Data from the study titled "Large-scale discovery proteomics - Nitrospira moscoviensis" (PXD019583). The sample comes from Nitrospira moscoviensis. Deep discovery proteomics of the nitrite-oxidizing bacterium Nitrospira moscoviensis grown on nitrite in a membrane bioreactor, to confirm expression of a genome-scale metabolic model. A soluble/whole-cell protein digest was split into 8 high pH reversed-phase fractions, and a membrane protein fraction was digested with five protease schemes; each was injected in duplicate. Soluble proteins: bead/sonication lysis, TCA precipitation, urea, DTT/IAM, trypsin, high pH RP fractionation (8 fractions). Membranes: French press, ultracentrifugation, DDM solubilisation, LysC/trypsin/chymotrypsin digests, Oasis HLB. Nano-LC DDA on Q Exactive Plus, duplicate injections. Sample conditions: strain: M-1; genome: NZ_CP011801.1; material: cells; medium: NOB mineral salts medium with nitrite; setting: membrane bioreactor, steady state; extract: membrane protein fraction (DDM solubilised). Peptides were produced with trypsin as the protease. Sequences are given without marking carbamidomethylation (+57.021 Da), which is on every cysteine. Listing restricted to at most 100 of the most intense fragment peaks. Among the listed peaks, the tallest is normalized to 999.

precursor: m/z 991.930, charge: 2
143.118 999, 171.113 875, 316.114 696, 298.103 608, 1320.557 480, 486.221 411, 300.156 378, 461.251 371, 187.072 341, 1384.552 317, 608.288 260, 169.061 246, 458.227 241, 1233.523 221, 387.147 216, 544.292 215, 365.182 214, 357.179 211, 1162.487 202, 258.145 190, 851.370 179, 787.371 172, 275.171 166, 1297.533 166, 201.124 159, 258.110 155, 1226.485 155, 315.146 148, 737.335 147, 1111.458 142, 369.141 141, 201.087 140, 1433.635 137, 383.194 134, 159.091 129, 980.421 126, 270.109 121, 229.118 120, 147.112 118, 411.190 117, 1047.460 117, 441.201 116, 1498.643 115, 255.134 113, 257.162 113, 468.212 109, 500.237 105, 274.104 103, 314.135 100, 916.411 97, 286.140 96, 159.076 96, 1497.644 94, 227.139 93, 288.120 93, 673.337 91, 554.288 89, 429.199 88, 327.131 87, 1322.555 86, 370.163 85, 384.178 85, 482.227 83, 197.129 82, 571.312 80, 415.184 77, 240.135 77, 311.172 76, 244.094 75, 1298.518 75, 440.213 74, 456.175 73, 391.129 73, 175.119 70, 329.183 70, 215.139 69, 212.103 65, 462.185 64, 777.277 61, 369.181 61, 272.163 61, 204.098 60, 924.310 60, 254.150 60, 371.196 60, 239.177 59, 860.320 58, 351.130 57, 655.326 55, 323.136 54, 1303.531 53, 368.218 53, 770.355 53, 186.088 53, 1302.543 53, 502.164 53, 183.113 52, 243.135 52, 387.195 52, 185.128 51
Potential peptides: {"AVEGEISADMENEM(ox)WQK": "high, 99%"}
Theoretical neutral mass: 1981.8397 Da | Intensity explained: 63% | Protein's organism: Nitrospira moscoviensis | Neutral mass: 1981.845 Da | Order not shown by the fragments: A1-V2
Matched peaks:
| m/z | ion |
|---|---|
| 143.12 | a2 |
| 147.11 | y1 |
| 159.09 | Imm-W |
| 171.11 | b2 |
| 257.16 | y2-H2O |
| 258.15 | y2-NH3 |
| 272.16 | a3 |
| 274.10 | internal-SAD |
| 275.17 | y2 |
| 286.14 | internal-VEG |
| 298.10 | internal-EGE-H2O |
| 300.16 | b3 |
| 316.11 | internal-EGE |
| 329.18 | a4 |
| 357.18 | b4 |
| 391.13 | internal-NEM(ox) |
| 415.18 | internal-VEGE |
| 429.20 | internal-EGEI |
| 458.23 | a5 |
| 461.25 | y3 |
| 462.19 | internal-M(ox)WQ |
| 468.21 | b5-H2O |
| 486.22 | b5 |
| 544.29 | y4-CH4SO |
| 608.29 | y4 |
| 673.34 | y5-CH4SO |
| 737.34 | y5 |
| 787.37 | y6-CH4SO |
| 851.37 | y6 |
| 980.42 | y7 |
| 1047.46 | y8-CH4SO |
| 1111.46 | y8 |
| 1162.49 | y9-CH4SO |
| 1226.49 | y9 |
| 1233.52 | y10-CH4SO |
| 1297.53 | y10 |
| 1320.56 | y11-CH4SO |
| 1384.55 | y11 |
| 1433.64 | y12-CH4SO |
| 1497.64 | y12 |
| 1498.64 | y12 M+1 |